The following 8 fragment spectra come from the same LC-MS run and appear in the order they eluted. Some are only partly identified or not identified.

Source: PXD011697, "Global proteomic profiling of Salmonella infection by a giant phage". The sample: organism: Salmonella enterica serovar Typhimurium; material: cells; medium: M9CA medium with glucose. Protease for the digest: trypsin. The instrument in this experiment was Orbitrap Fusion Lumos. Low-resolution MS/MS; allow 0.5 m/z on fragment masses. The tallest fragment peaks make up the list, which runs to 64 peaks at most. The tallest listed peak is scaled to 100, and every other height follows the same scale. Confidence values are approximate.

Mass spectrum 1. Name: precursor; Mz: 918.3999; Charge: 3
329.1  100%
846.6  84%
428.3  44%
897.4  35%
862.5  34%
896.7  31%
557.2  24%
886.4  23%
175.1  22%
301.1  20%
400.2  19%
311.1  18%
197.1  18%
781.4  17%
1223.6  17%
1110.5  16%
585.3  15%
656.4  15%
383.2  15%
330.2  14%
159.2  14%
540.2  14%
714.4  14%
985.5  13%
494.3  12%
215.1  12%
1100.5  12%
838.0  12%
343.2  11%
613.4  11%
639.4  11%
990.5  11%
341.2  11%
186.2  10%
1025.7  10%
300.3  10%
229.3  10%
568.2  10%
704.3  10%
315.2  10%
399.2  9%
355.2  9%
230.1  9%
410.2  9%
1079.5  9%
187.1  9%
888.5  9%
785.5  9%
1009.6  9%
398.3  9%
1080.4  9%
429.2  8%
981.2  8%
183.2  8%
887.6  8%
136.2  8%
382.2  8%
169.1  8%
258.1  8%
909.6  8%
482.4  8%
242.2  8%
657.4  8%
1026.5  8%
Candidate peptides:
1. [Acetyl]-DGNVEFAWTPNENHDVTAGYGFDR (strong, 90%)
Modifications: acetylation on the N-terminus | Molecular formula: C121H165N33O42 | Share of listed intensity explained: 57% | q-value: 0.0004
Assignments:
329.1  100% = b_3
846.6  84% = y_15(2+)
428.3  44% = b_4
897.4  35% = n/a
862.5  34% = n/a
896.7  31% = y_16(2+)
557.2  24% = b_5
886.4  23% = y_8
175.1  22% = y_1
301.1  20% = a_3
400.2  19% = a_4
311.1  18% = b_3-H2O
197.1  18% = b_2-H2O
781.4  17% = n/a
1223.6  17% = b_22-H2O(2+)
1110.5  16% = n/a
585.3  15% = n/a
656.4  15% = n/a
383.2  15% = n/a
330.2  14% = n/a
159.2  14% = Imm-W
540.2  14% = b_5-NH3
714.4  14% = y_6
985.5  13% = y_9
494.3  12% = y_4
215.1  12% = b_2
1100.5  12% = y_10
838.0  12% = n/a
343.2  11% = n/a
613.4  11% = n/a
639.4  11% = n/a
990.5  11% = n/a
341.2  11% = n/a
186.2  10% = n/a
1025.7  10% = y_18(2+)
300.3  10% = n/a
229.3  10% = n/a
568.2  10% = n/a
704.3  10% = b_6
315.2  10% = n/a
399.2  9% = n/a
355.2  9% = n/a
230.1  9% = n/a
410.2  9% = b_4-H2O
1079.5  9% = n/a
187.1  9% = n/a
888.5  9% = n/a
785.5  9% = y_7
1009.6  9% = n/a
398.3  9% = n/a
1080.4  9% = n/a
429.2  8% = b_4 isotope
981.2  8% = n/a
183.2  8% = n/a
887.6  8% = y_8 isotope
136.2  8% = Imm-Y
382.2  8% = n/a
169.1  8% = n/a
258.1  8% = n/a
909.6  8% = n/a
482.4  8% = n/a
242.2  8% = n/a
657.4  8% = n/a
1026.5  8% = n/a

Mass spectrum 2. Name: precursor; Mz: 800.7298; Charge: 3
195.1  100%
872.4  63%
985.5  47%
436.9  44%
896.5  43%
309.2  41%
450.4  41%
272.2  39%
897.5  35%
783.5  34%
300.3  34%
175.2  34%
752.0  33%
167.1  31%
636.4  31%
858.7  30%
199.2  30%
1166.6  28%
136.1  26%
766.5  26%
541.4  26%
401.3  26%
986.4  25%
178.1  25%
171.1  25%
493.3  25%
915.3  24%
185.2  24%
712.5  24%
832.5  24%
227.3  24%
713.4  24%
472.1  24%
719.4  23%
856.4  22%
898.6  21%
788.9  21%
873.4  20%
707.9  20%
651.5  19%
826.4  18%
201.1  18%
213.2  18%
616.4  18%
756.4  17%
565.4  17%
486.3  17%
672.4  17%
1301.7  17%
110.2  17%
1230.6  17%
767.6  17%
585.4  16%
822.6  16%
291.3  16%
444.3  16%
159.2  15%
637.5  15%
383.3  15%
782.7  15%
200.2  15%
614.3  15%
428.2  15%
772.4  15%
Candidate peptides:
1. GHNYSLEALLAGNYLM[Oxidation]ADKFR via the M+1 peak (very strong, 99%)
Modifications: oxidation on M16 | Molecular formula: C107H163N29O32S | Share of listed intensity explained: 49% | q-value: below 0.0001
Assignments:
195.1  100% = b_2
872.4  63% = b_8
985.5  47% = b_9
436.9  44% = b_8(2+)
896.5  43% = y_7
309.2  41% = b_3
450.4  41% = y_3
272.2  39% = n/a
897.5  35% = n/a
783.5  34% = y_6
300.3  34% = n/a
175.2  34% = y_1
752.0  33% = n/a
167.1  31% = a_2
636.4  31% = y_5
858.7  30% = n/a
199.2  30% = n/a
1166.6  28% = n/a
136.1  26% = Imm-Y
766.5  26% = n/a
541.4  26% = n/a
401.3  26% = b_7(2+)
986.4  25% = b_9 isotope
178.1  25% = n/a
171.1  25% = n/a
493.3  25% = b_9(2+)
915.3  24% = n/a
185.2  24% = n/a
712.5  24% = n/a
832.5  24% = n/a
227.3  24% = n/a
713.4  24% = n/a
472.1  24% = n/a
719.4  23% = n/a
856.4  22% = n/a
898.6  21% = n/a
788.9  21% = n/a
873.4  20% = b_8 isotope
707.9  20% = y_12(2+)
651.5  19% = y_11(2+)
826.4  18% = n/a
201.1  18% = n/a
213.2  18% = n/a
616.4  18% = n/a
756.4  17% = n/a
565.4  17% = y_4
486.3  17% = n/a
672.4  17% = b_6
1301.7  17% = y_11
110.2  17% = Imm-H
1230.6  17% = y_10
767.6  17% = n/a
585.4  16% = b_11(2+)
822.6  16% = n/a
291.3  16% = n/a
444.3  16% = a_4
159.2  15% = n/a
637.5  15% = y_5 isotope
383.3  15% = n/a
782.7  15% = n/a
200.2  15% = n/a
614.3  15% = n/a
428.2  15% = n/a
772.4  15% = n/a

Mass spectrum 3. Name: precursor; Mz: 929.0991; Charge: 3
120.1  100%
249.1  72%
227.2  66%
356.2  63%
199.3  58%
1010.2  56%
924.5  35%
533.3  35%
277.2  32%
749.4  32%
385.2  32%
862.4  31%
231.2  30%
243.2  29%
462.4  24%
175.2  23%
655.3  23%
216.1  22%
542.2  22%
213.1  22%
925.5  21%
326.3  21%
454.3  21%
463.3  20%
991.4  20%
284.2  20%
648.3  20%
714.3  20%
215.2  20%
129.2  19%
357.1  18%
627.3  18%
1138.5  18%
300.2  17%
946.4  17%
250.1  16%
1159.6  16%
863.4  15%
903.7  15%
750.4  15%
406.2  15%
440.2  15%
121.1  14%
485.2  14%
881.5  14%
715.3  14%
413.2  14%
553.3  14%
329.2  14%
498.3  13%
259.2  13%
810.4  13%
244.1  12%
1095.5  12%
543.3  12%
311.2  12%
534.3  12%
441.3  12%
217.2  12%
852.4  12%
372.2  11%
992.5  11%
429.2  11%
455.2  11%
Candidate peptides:
1. EFFGSSQLSQFMDQNN[Deamidated]PLSEITHK (very weak, 25%)
2. EFFGSSQLSQFMDQNNPLSEITHK via the M+1 peak (very weak, 15%)
3. EFFGSSQLSQFMDQN[Deamidated]NPLSEITHK (very weak, 15%)
4. EFFGSSQ[Deamidated]LSQFMDQNNPLSEITHK (very weak, 10%)
Assignments (top candidate):
120.1  100% = Imm-F
249.1  72% = a_2
227.2  66% = n/a
356.2  63% = n/a
199.3  58% = n/a
1010.2  56% = n/a
924.5  35% = y_8
533.3  35% = n/a
277.2  32% = b_2
749.4  32% = n/a
385.2  32% = y_3
862.4  31% = n/a
231.2  30% = n/a
243.2  29% = n/a
462.4  24% = n/a
175.2  23% = n/a
655.3  23% = b_6
216.1  22% = n/a
542.2  22% = n/a
213.1  22% = n/a
925.5  21% = y_8 isotope
326.3  21% = n/a
454.3  21% = n/a
463.3  20% = n/a
991.4  20% = n/a
284.2  20% = y_2
648.3  20% = n/a
714.3  20% = y_6
215.2  20% = n/a
129.2  19% = n/a
357.1  18% = n/a
627.3  18% = y_5
1138.5  18% = n/a
300.2  17% = n/a
946.4  17% = n/a
250.1  16% = n/a
1159.6  16% = n/a
863.4  15% = n/a
903.7  15% = n/a
750.4  15% = n/a
406.2  15% = b_3-H2O
440.2  15% = n/a
121.1  14% = n/a
485.2  14% = n/a
881.5  14% = n/a
715.3  14% = n/a
413.2  14% = n/a
553.3  14% = n/a
329.2  14% = n/a
498.3  13% = y_4
259.2  13% = b_2-H2O
810.4  13% = y_7-NH3
244.1  12% = n/a
1095.5  12% = n/a
543.3  12% = n/a
311.2  12% = n/a
534.3  12% = n/a
441.3  12% = n/a
217.2  12% = n/a
852.4  12% = n/a
372.2  11% = n/a
992.5  11% = n/a
429.2  11% = n/a
455.2  11% = n/a

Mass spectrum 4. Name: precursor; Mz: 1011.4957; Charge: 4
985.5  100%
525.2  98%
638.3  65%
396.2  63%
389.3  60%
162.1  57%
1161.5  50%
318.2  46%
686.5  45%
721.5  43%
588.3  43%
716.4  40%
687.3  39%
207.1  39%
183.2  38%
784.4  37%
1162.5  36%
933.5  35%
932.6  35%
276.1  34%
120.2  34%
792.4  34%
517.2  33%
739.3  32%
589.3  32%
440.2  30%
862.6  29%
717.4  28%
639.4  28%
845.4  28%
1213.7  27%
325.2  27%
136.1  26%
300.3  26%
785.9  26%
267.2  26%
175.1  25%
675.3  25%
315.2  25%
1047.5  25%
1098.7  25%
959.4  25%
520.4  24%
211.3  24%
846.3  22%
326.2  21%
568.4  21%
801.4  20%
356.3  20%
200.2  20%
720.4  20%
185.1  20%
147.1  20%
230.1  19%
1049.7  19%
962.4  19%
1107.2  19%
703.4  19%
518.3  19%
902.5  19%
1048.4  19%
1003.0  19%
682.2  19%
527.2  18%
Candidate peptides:
1. [Acetyl]-FQAANLQVHNIYAEYVHFADLNAPLNDSEQAQLTR (weak, 45%)
2. [Acetyl]-FQAANLQVHNLYAEYVHFADLNAPLNDSEQAQLTR (weak, 45%)
Mass alone cannot separate the I and L versions.
Assignments (top candidate):
985.5  100% = n/a
525.2  98% = n/a
638.3  65% = n/a
396.2  63% = n/a
389.3  60% = y_3
162.1  57% = a_1
1161.5  50% = y_10
318.2  46% = b_2
686.5  45% = y_12(2+)
721.5  43% = b_12(2+)
588.3  43% = y_5
716.4  40% = y_6
687.3  39% = n/a
207.1  39% = n/a
183.2  38% = n/a
784.4  37% = n/a
1162.5  36% = y_10 isotope
933.5  35% = n/a
932.6  35% = y_8
276.1  34% = y_2
120.2  34% = Imm-F
792.4  34% = b_20(3+)
517.2  33% = y_4
739.3  32% = n/a
589.3  32% = n/a
440.2  30% = n/a
862.6  29% = n/a
717.4  28% = n/a
639.4  28% = n/a
845.4  28% = y_7
1213.7  27% = n/a
325.2  27% = n/a
136.1  26% = Imm-Y
300.3  26% = n/a
785.9  26% = n/a
267.2  26% = n/a
175.1  25% = y_1
675.3  25% = n/a
315.2  25% = n/a
1047.5  25% = y_9
1098.7  25% = n/a
959.4  25% = n/a
520.4  24% = n/a
211.3  24% = n/a
846.3  22% = n/a
326.2  21% = n/a
568.4  21% = n/a
801.4  20% = n/a
356.3  20% = n/a
200.2  20% = n/a
720.4  20% = n/a
185.1  20% = n/a
147.1  20% = n/a
230.1  19% = n/a
1049.7  19% = n/a
962.4  19% = n/a
1107.2  19% = n/a
703.4  19% = n/a
518.3  19% = n/a
902.5  19% = n/a
1048.4  19% = y_9 isotope
1003.0  19% = n/a
682.2  19% = n/a
527.2  18% = n/a

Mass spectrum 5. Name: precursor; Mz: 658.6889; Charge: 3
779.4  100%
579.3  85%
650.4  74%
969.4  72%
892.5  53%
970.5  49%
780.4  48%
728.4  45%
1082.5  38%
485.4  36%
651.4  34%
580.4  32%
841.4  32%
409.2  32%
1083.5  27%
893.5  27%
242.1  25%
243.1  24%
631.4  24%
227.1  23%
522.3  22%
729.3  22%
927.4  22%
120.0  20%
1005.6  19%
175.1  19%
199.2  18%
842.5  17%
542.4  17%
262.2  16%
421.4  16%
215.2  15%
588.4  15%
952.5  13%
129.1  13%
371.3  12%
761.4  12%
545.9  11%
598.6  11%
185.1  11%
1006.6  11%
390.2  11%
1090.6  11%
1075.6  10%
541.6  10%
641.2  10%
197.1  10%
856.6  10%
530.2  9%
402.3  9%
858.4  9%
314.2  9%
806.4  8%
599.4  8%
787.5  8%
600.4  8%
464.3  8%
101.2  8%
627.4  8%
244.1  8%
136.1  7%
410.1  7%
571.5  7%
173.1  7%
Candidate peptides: not identified

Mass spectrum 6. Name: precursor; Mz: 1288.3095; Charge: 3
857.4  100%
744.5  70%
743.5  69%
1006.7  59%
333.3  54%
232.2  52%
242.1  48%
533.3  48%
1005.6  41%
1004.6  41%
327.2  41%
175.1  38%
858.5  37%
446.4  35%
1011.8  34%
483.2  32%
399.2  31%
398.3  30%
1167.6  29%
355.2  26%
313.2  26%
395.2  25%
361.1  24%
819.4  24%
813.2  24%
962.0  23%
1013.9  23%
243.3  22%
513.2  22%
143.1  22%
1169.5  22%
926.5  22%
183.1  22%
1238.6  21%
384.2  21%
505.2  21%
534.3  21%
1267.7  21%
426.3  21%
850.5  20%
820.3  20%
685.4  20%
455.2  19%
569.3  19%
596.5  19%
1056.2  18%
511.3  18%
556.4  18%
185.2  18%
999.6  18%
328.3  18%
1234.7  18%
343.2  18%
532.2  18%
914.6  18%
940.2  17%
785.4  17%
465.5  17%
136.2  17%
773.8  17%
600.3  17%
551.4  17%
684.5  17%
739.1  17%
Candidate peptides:
1. ALGIAGIFGGEHSGVNGETQNVLLEC[Carbamidomethyl]AYFNPLSITGR via the M+1 peak (weak, 55%)
2. ALGIAGIFGGEHSGVN[Deamidated]GETQNVLLEC[Carbamidomethyl]AYFNPLSITGR (very weak, 25%)
3. ALGIAGIFGGEHSGVNGETQN[Deamidated]VLLEC[Carbamidomethyl]AYFNPLSITGR (very weak, 5%)
Assignments (top candidate):
857.4  100% = y_8 or b_10
744.5  70% = n/a
743.5  69% = y_7 or b_8
1006.7  59% = n/a
333.3  54% = y_3
232.2  52% = y_2
242.1  48% = b_3
533.3  48% = y_5
1005.6  41% = b_21(2+)
1004.6  41% = y_9
327.2  41% = a_4
175.1  38% = y_1
858.5  37% = n/a
446.4  35% = y_4
1011.8  34% = n/a
483.2  32% = b_6
399.2  31% = n/a
398.3  30% = n/a
1167.6  29% = y_10
355.2  26% = b_4
313.2  26% = n/a
395.2  25% = n/a
361.1  24% = n/a
819.4  24% = n/a
813.2  24% = n/a
962.0  23% = n/a
1013.9  23% = n/a
243.3  22% = n/a
513.2  22% = n/a
143.1  22% = n/a
1169.5  22% = n/a
926.5  22% = n/a
183.1  22% = n/a
1238.6  21% = y_11
384.2  21% = n/a
505.2  21% = n/a
534.3  21% = y_5 isotope
1267.7  21% = b_14
426.3  21% = b_5
850.5  20% = n/a
820.3  20% = n/a
685.4  20% = n/a
455.2  19% = n/a
569.3  19% = n/a
596.5  19% = b_7
1056.2  18% = n/a
511.3  18% = n/a
556.4  18% = n/a
185.2  18% = b_2
999.6  18% = n/a
328.3  18% = n/a
1234.7  18% = n/a
343.2  18% = n/a
532.2  18% = n/a
914.6  18% = n/a
940.2  17% = n/a
785.4  17% = n/a
465.5  17% = n/a
136.2  17% = Imm-Y
773.8  17% = n/a
600.3  17% = n/a
551.4  17% = n/a
684.5  17% = n/a
739.1  17% = n/a

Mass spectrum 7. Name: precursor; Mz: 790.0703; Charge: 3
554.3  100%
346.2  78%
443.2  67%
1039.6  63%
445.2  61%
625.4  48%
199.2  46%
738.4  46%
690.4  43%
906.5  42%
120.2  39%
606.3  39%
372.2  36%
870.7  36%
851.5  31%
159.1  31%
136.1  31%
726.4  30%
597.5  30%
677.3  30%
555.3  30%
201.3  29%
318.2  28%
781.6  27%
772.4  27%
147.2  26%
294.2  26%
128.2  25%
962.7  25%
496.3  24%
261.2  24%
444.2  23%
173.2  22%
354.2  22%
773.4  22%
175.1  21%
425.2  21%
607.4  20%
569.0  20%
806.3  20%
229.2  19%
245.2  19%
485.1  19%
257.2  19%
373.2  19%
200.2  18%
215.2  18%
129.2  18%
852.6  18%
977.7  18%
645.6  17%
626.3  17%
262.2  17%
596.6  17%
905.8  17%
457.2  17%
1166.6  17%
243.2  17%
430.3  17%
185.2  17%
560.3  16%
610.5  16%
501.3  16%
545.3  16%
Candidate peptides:
1. [Acetyl]-ITDAYAENADIANLLLAPYFK (strong, 85%)
Modifications: acetylation on the N-terminus | Molecular formula: C110H166N24O34 | Share of listed intensity explained: 42% | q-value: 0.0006
Assignments:
554.3  100% = y_4
346.2  78% = n/a
443.2  67% = b_4
1039.6  63% = n/a
445.2  61% = n/a
625.4  48% = y_5
199.2  46% = n/a
738.4  46% = y_6
690.4  43% = n/a
906.5  42% = n/a
120.2  39% = Imm-F
606.3  39% = b_5
372.2  36% = b_3
870.7  36% = n/a
851.5  31% = y_7
159.1  31% = n/a
136.1  31% = Imm-Y
726.4  30% = n/a
597.5  30% = n/a
677.3  30% = b_6
555.3  30% = y_4 isotope
201.3  29% = n/a
318.2  28% = n/a
781.6  27% = n/a
772.4  27% = n/a
147.2  26% = y_1
294.2  26% = y_2
128.2  25% = a_1
962.7  25% = n/a
496.3  24% = n/a
261.2  24% = n/a
444.2  23% = b_4 isotope
173.2  22% = n/a
354.2  22% = b_3-H2O
773.4  22% = n/a
175.1  21% = n/a
425.2  21% = b_4-H2O
607.4  20% = n/a
569.0  20% = n/a
806.3  20% = b_7
229.2  19% = a_2 or y_3(2+)
245.2  19% = n/a
485.1  19% = n/a
257.2  19% = b_2
373.2  19% = n/a
200.2  18% = n/a
215.2  18% = n/a
129.2  18% = n/a
852.6  18% = y_7 isotope
977.7  18% = n/a
645.6  17% = n/a
626.3  17% = y_5 isotope
262.2  17% = n/a
596.6  17% = n/a
905.8  17% = n/a
457.2  17% = y_3
1166.6  17% = n/a
243.2  17% = n/a
430.3  17% = n/a
185.2  17% = n/a
560.3  16% = n/a
610.5  16% = b_11(2+)
501.3  16% = n/a
545.3  16% = n/a

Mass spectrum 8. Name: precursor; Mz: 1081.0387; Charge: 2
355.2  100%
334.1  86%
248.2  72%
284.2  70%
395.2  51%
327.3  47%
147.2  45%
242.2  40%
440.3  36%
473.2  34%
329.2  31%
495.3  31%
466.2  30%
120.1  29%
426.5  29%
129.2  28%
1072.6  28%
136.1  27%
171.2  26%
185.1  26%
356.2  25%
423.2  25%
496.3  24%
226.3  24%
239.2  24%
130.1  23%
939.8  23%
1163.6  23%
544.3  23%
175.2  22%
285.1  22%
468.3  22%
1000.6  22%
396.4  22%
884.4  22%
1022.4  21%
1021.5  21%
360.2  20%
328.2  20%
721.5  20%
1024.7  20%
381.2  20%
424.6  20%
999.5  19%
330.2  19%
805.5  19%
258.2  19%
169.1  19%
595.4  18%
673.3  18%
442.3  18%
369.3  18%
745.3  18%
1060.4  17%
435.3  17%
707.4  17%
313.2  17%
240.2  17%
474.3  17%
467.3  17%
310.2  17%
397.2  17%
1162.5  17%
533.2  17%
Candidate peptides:
1. LGLALAEDEIDYLQEAFTK with a sodium ion in place of a proton (+21.982 Da); the site is not settled (strong, 90%)
Assignments:
355.2  100% = b_4
334.1  86% = n/a
248.2  72% = y_2
284.2  70% = b_3
395.2  51% = y_3
327.3  47% = a_4
147.2  45% = y_1
242.2  40% = n/a
440.3  36% = a_5
473.2  34% = n/a
329.2  31% = n/a
495.3  31% = n/a
466.2  30% = y_4
120.1  29% = Imm-F
426.5  29% = n/a
129.2  28% = n/a
1072.6  28% = n/a
136.1  27% = Imm-Y
171.2  26% = b_2
185.1  26% = n/a
356.2  25% = b_4 isotope
423.2  25% = n/a
496.3  24% = n/a
226.3  24% = n/a
239.2  24% = n/a
130.1  23% = n/a
939.8  23% = n/a
1163.6  23% = n/a
544.3  23% = n/a
175.2  22% = n/a
285.1  22% = n/a
468.3  22% = b_5
1000.6  22% = n/a
396.4  22% = n/a
884.4  22% = n/a
1022.4  21% = n/a
1021.5  21% = n/a
360.2  20% = n/a
328.2  20% = n/a
721.5  20% = n/a
1024.7  20% = y_18(2+)
381.2  20% = n/a
424.6  20% = n/a
999.5  19% = y_8
330.2  19% = n/a
805.5  19% = b_8
258.2  19% = n/a
169.1  19% = n/a
595.4  18% = y_5
673.3  18% = n/a
442.3  18% = n/a
369.3  18% = n/a
745.3  18% = n/a
1060.4  17% = n/a
435.3  17% = n/a
707.4  17% = n/a
313.2  17% = n/a
240.2  17% = n/a
474.3  17% = n/a
467.3  17% = n/a
310.2  17% = n/a
397.2  17% = n/a
1162.5  17% = b_11
533.2  17% = n/a